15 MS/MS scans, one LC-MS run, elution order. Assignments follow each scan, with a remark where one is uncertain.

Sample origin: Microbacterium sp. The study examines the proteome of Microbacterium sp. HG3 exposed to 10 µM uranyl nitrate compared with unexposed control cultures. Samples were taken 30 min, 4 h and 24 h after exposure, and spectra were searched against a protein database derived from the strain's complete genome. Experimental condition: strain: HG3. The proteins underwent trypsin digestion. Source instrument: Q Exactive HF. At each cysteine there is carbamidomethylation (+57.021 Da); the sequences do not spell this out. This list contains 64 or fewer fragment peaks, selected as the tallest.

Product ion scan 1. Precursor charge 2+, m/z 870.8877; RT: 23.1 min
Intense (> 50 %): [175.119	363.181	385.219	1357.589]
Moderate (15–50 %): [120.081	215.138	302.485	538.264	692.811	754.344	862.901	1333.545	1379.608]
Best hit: IEDTDAARDSEESFR - 60%
Observed mass: 1739.761 Da
Identified fragments: y1 (175.12) | y4 (538.26) | y6 (754.34) | a2 (215.14) | imm(F) (120.08)

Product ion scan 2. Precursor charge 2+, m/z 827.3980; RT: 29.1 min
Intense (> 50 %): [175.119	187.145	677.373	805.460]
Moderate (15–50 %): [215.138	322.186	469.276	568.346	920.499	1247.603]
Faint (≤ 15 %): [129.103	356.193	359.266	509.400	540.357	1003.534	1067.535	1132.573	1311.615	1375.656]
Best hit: TLQDEM[Oxidation]DKGAQVFR - 99%
Formula: C69H112N20O25S
Error: -0.8 ppm
Observed mass: 1652.781 Da
Identified fragments: y1 (175.12) | y2 (322.19) | y6 (677.37) | y7 (805.46) | y8 (920.50) | y9 (1067.54) | y11 (1311.62) | b2 (215.14) | y9-64 (1003.53) | y10-64 (1132.57) | y11-64 (1247.60) | y12-64 (1375.66) | a2 (187.15) | int(GAQV) (356.19)

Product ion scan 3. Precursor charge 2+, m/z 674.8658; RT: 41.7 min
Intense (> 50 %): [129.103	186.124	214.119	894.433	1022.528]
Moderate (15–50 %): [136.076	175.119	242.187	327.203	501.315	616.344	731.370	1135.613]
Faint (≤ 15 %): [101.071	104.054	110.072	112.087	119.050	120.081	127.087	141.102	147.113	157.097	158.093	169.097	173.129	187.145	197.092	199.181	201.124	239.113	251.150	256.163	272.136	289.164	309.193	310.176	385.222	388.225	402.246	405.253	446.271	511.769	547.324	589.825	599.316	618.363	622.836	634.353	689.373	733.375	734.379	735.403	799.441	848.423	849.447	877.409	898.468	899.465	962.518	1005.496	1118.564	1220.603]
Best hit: NVLKYDDVLNR - 99%
Formula: C59H97N17O19
Error: +1.8 ppm
Observed mass: 1347.717 Da
Identified fragments: y1 (175.12) | y2 (289.16) | y3 (402.25) | y4 (501.32) | y5 (616.34) | y6 (731.37) | y7 (894.43) | y8 (1022.53) | y8^2 (511.77) | y9 (1135.61) | b2 (214.12) | b3 (327.20) | b5 (618.36) | b7 (848.42) | y1-17 (158.09) | y2-17 (272.14) | y3-17 (385.22) | y5-17 (599.32) | y7-17 (877.41) | y8-17 (1005.50) | b2-17 (197.09) | b3-18 (309.19) | b3-17 (310.18) | a2 (186.12) | int(LK) (242.19) | int(LKY) (405.25) | imm(R-17) (112.09) | imm(Y) (136.08)

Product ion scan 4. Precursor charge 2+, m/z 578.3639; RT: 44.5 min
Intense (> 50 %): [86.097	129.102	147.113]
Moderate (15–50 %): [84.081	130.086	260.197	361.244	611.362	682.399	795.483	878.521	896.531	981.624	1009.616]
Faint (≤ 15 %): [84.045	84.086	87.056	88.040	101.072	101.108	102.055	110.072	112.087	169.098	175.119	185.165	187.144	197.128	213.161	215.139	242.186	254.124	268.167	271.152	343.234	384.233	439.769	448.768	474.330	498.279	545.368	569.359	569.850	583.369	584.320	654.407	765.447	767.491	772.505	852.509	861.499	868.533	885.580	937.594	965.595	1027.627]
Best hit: NRLNLALTLK - 99%
Formula: C51H94N16O14
Error: -0.3 ppm
Observed mass: 1154.713 Da
Identified fragments: y1 (147.11) | y2 (260.20) | y3 (361.24) | y4 (474.33) | y5 (545.37) | y8 (885.58) | b2 (271.15) | b3 (384.23) | b4 (498.28) | b5 (611.36) | b6 (682.40) | b7 (795.48) | b8 (896.53) | b8^2 (448.77) | b9 (1009.62) | y1-18 (129.10) | y1-17 (130.09) | y2-18 (242.19) | y3-18 (343.23) | b2-17 (254.12) | b8-18 (878.52) | b8-18^2 (439.77) | a1 (87.06) | a5 (583.37) | a6 (654.41) | a7 (767.49) | a8 (868.53) | a9 (981.62) | precursor-18^2 (569.36) | precursor-17^2 (569.85) | int(LT-28) (187.14) | int(LT-18) (197.13) | int(LT) (215.14) | imm(K-17) (84.08) | imm(L/I) (86.10) | imm(K) (101.11) | imm(R-17) (112.09)

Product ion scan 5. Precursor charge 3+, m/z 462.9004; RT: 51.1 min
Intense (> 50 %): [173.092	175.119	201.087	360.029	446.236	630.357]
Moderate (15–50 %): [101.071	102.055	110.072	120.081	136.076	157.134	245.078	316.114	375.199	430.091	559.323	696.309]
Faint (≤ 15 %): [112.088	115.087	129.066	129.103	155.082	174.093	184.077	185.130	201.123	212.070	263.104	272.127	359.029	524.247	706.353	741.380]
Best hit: AEAEDLQALAAER - 99%
Formula: C57H95N17O23
Error: +0.5 ppm
Observed mass: 1385.679 Da
Identified fragments: y1 (175.12) | y3 (375.20) | y4 (446.24) | y5 (559.32) | y6 (630.36) | b2 (201.09) | b3 (272.13) | a2 (173.09) | int(AL-28) (157.13) | int(AL) (185.13) | int(ED) (245.08) | int(AED) (316.11) | imm(Q) (101.07) | imm(E) (102.06) | imm(R-17) (112.09)

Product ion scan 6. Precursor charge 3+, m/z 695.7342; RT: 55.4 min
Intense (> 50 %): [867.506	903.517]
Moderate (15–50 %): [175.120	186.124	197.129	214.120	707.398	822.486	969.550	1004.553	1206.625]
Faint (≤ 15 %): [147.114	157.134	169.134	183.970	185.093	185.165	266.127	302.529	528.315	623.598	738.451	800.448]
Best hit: NVKVSPIEITTPVTTTTGVK - 90%
Formula: C92H161N23O31
Error: +3.8 ppm
Observed mass: 2084.181 Da
Identified fragments: y1 (147.11) | y7 (707.40) | y9 (903.52) | b2 (214.12) | b5 (528.32) | b7 (738.45) | b8 (867.51) | a2 (186.12) | int(PV-28) (169.13) | int(SP) (185.09) | int(PV) (197.13)

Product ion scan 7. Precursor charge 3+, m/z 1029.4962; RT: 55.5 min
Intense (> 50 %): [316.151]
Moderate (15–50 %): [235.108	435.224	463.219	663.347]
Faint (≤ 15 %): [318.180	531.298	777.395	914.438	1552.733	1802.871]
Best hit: SIDFYTDQQSVHITLAEHSHNPTFGKN - 90%
Formula: C136H200N38O45
Error: +4.5 ppm
Observed mass: 3085.467 Da
Identified fragments: y3 (318.18) | y6 (663.35) | y7 (777.40) | y8 (914.44) | y14 (1552.73) | y16 (1802.87) | b3 (316.15) | b4 (463.22) | a4 (435.22)

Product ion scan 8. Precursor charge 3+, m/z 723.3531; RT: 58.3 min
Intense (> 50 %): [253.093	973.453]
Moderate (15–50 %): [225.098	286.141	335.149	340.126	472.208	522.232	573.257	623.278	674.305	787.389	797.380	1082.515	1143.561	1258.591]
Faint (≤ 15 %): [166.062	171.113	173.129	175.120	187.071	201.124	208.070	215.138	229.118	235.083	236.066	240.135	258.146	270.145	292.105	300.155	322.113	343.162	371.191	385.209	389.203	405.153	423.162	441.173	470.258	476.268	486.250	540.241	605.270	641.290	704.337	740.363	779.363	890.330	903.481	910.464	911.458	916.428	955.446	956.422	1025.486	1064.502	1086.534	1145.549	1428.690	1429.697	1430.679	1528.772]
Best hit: DHSTVTVGIDGIGELTTHCR - 99%
Formula: C89H146N28O33S
Error: +2.2 ppm
Observed mass: 2167.037 Da
Identified fragments: y1 (175.12) | y2 (335.15) | y3 (472.21) | y4 (573.26) | y5 (674.31) | y6 (787.39) | y7 (916.43) | y8 (973.45) | y9 (1086.53) | y10 (1143.56) | y11 (1258.59) | y13 (1428.69) | b2 (253.09) | b3 (340.13) | b4 (441.17) | b5 (540.24) | b6 (641.29) | b7 (740.36) | b8 (797.38) | b9 (910.46) | b10 (1025.49) | b11 (1082.52) | y8-18 (955.45) | y8-17 (956.42) | b2-18 (235.08) | b3-18 (322.11) | b4-18 (423.16) | b5-18 (522.23) | b6-18 (623.28) | b8-18 (779.36) | b11-18 (1064.50) | a2 (225.10) | int(GI) (171.11) | int(TV-28) (173.13) | int(GE) (187.07) | int(TV) (201.12) | int(LT) (215.14) | int(ID) (229.12) | int(TVG-18) (240.14) | int(TVG) (258.15) | int(GID) (286.14) | int(IGE) (300.16) | int(GIDG) (343.16) | int(VGID) (385.21) | int(STVT) (389.20) | y13 isotope (1429.70)

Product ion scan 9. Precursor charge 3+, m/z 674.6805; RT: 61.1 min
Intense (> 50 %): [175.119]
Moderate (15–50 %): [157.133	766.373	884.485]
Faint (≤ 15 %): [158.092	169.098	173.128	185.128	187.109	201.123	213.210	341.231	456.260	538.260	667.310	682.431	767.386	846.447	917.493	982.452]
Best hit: ALRDLLSDRTDVEFTDR - 99%
Formula: C85H140N26O31
Error: +0.9 ppm
Observed mass: 2021.020 Da
Identified fragments: y1 (175.12) | y4 (538.26) | y5 (667.31) | y6 (766.37) | y8 (982.45) | b2 (185.13) | b3 (341.23) | b4 (456.26) | b6 (682.43) | b8 (884.49) | y1-17 (158.09) | a2 (157.13) | int(LS-28) (173.13) | int(LS) (201.12)

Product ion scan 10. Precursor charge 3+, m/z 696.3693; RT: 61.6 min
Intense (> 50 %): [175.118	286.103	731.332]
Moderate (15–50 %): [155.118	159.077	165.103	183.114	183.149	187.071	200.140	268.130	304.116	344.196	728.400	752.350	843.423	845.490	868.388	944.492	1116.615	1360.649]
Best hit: KASAADALDAGDRPLFEALR - 90%
Formula: C90H147N27O30
Error: +2.6 ppm
Observed mass: 2086.086 Da
Identified fragments: y1 (175.12) | y7 (845.49) | y9 (1116.62) | y18^2 (944.49) | b2 (200.14) | b8 (728.40) | b9 (843.42) | b2-17 (183.11) | int(AS) (159.08) | int(AD) (187.07)

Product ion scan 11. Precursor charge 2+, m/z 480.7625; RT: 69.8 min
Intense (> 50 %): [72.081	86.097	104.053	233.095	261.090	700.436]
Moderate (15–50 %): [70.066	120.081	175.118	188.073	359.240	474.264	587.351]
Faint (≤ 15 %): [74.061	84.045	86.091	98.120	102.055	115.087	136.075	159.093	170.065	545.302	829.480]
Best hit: MELLDAIR - 99%
Formula: C41H73N11O13S
Error: -0.6 ppm
Observed mass: 959.510 Da
Identified fragments: y1 (175.12) | y3 (359.24) | y4 (474.26) | y5 (587.35) | y6 (700.44) | y7 (829.48) | b2 (261.09) | a2 (233.10) | imm(E-18) (84.05) | imm(L/I) (86.10) | imm(E) (102.06) | imm(M) (104.05)

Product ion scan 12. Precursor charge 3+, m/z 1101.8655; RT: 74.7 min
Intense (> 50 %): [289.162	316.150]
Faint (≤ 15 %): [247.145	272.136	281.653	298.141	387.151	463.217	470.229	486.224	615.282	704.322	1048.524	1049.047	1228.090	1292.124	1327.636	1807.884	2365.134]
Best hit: SEVFSTAEDNQPSVEIVVLQGERENAADNR - 60%
Observed mass: 3302.575 Da
Identified fragments: y2 (289.16) | y19^2 (1048.52) | b3 (316.15) | b4 (463.22) | y2-17 (272.14) | b3-18 (298.14) | b7-18 (704.32) | int(VF) (247.15)

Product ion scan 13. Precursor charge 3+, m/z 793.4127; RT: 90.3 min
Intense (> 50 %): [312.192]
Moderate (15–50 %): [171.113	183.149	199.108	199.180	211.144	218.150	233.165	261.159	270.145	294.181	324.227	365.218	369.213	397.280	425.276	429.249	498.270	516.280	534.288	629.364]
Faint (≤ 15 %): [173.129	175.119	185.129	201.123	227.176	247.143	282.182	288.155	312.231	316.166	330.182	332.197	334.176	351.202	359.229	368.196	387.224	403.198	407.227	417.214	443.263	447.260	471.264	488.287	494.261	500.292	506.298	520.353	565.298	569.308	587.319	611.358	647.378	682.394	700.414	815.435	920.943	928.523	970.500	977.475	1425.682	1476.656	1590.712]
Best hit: TPLIISGPSSGEANRWFAEFAK - 90%
Formula: C109H164N28O32
Error: +4.0 ppm
Observed mass: 2377.216 Da
Identified fragments: y2 (218.15) | y3 (365.22) | y4 (494.26) | y5 (565.30) | y12 (1425.68) | y17^2 (920.94) | y18^2 (977.48) | b2 (199.11) | b3 (312.19) | b4 (425.28) | y2-17 (201.12) | b3-18 (294.18) | b5-18 (520.35) | a2 (171.11) | a4 (397.28) | int(PLI) (324.23)

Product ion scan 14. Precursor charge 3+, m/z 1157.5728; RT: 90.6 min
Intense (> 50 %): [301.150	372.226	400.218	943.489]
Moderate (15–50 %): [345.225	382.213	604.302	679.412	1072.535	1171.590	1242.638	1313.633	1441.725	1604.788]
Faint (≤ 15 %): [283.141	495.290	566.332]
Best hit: TGAAVIALM[Oxidation]EVDPANIHM[Oxidation]YGAAAVEPLEGSDAVR - 90%
Formula: C149H240N40O51S2
Error: +3.1 ppm
Observed mass: 3469.697 Da
Identified fragments: y3 (345.23) | y6 (604.30) | y9 (943.49) | y10 (1072.54) | y11 (1171.59) | y12 (1242.64) | y15 (1441.73) | y16 (1604.79) | b4 (301.15) | b5 (400.22) | b4-18 (283.14) | b5-18 (382.21) | b6-18 (495.29) | b7-18 (566.33) | b8-18 (679.41) | a5 (372.23)

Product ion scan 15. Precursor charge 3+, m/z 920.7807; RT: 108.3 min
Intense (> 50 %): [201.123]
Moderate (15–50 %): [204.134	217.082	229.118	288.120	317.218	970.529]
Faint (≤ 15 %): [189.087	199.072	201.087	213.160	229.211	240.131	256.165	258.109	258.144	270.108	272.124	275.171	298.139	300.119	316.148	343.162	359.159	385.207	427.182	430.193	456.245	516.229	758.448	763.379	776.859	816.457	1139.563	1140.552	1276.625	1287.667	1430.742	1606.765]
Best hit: DISEAAAEIAALAEEHGGYVESTEIGK - 90%
Formula: C118H186N30O46
Error: +2.4 ppm
Observed mass: 2759.320 Da
Identified fragments: y2 (204.13) | y3 (317.22) | y7 (763.38) | y11 (1139.56) | y12 (1276.63) | b2 (229.12) | b3 (316.15) | b5 (516.23) | b3-18 (298.14) | b4-18 (427.18) | a2 (201.12) | int(ST) (189.09) | int(SE-18) (199.07) | int(EA) (201.09) | int(SE) (217.08) | int(IAA) (256.17) | int(SEA-18) (270.11) | int(EAA) (272.12) | int(SEA) (288.12) | int(EAAA) (343.16) | int(AAEI) (385.21)